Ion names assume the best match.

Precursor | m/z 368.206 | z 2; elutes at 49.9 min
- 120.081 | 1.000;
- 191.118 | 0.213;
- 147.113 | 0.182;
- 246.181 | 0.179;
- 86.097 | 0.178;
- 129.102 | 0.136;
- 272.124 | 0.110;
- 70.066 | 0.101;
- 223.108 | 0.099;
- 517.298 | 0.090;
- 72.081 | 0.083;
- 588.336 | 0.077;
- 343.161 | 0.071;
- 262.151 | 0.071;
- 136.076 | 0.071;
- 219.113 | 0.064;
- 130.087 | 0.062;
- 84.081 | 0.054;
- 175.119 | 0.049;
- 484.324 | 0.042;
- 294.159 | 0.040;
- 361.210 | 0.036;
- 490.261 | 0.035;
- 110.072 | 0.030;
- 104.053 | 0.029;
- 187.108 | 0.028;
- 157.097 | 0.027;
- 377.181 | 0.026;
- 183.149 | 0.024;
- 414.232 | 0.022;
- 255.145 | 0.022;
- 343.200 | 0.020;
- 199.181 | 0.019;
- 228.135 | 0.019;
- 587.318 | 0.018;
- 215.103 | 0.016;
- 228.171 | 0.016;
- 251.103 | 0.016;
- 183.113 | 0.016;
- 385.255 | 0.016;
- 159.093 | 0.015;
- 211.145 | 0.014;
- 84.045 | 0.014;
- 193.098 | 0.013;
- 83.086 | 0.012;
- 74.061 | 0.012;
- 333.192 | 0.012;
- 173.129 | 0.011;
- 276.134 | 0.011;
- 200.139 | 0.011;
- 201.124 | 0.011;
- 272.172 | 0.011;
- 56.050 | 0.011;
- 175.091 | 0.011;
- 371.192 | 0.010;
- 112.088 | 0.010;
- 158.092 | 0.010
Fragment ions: y1 = 147.113; y2 = 246.181; y3 = 361.210; y5 = 517.298; y6 = 588.336; b2 = 219.113; b3 = 276.134; y1-H2O = 129.102; y1-NH3 = 130.087; y2-H2O = 228.171; y3-H2O = 343.200; a2 = 191.118; GV internal = 157.097; VD-CO internal = 187.108; VD internal = 215.103; AGV internal = 228.135; GVD internal = 272.124; AGVD internal = 343.161; GVDV internal = 371.192; imm V = 72.081; imm K-NH3 = 84.081; imm F = 120.081
First choice: FAGVDVK
Chance of being right: 0.99
Formula: C34H54N8O10
Explained intensity: 70%
Cleavages seen: 6 of 6
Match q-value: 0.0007

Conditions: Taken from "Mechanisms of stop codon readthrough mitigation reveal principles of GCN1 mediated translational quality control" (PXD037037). Species listed for the study: Caenorhabditis elegans and Homo sapiens. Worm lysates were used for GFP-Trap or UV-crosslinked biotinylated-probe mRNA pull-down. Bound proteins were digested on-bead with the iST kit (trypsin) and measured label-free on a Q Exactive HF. The enzyme used for digestion was trypsin. Spectra from Q Exactive HF, fragmentation method HCD.